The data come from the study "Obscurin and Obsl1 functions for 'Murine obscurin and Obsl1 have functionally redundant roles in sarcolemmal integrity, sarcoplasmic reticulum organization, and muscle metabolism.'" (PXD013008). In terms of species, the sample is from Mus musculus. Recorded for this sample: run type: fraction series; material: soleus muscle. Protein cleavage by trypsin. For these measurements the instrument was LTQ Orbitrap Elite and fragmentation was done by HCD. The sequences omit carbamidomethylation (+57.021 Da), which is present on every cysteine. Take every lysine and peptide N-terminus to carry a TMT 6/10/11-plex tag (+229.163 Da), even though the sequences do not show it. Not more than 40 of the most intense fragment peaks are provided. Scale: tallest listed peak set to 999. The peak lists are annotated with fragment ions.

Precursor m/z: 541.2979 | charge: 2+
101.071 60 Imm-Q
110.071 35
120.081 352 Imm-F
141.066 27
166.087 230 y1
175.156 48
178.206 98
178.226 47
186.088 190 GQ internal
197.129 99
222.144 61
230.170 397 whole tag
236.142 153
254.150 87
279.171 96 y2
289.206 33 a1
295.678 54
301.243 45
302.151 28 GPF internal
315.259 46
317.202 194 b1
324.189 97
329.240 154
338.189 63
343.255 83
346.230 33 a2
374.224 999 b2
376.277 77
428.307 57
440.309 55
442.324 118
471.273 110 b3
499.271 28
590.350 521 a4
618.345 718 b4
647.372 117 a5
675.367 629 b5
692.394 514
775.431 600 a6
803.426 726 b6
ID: SGPFGQIF, moderate; or SGPFGQLF, very weak
The I/L forms fit the peaks equally well.
Precursor neutral mass: 1080.581 Da